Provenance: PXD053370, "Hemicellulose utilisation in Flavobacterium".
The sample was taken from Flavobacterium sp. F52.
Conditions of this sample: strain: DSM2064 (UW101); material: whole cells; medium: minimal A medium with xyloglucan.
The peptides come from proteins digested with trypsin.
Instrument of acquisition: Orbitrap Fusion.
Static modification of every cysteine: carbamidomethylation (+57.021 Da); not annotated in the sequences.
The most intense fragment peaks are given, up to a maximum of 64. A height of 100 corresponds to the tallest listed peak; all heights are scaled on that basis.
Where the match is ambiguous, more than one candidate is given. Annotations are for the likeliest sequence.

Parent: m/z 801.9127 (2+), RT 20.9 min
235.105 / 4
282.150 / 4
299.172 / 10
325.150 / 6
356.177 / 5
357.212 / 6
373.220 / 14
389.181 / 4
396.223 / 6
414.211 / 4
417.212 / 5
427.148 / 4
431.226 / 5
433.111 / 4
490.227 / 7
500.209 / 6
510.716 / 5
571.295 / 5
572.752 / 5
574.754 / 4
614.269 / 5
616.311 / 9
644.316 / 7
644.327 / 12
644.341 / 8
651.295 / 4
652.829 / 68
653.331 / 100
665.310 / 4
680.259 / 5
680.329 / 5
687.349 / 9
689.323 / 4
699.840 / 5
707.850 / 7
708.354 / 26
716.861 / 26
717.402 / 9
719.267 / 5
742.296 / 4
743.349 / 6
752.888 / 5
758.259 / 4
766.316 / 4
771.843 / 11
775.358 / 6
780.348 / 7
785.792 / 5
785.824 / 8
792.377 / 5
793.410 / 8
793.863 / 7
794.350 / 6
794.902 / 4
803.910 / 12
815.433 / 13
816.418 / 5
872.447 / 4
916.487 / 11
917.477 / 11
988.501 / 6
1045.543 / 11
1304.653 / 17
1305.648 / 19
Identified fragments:
y3	373.220
y7	815.433
y8	916.487
y12	1304.653
y12++	652.829
y13++	716.861
b3	299.172
b4	396.223
b6	616.311
b7	687.349
y12-NH3++	644.316
y13-H2O++	707.850
y13-NH3++	708.354
b3-NH3	282.150
parent-NH3++	793.410
internal-QPY	389.181
internal-PYGAT	490.227
y12++ isotope	653.331
y12 isotope	1305.648
ID: VAQPYGATTNNLPTR (0.99)
Modifications: none | Elemental formula: C69H111N21O23 | Calculated mass: 1601.8162 Da | Precursor error: -3.3 ppm | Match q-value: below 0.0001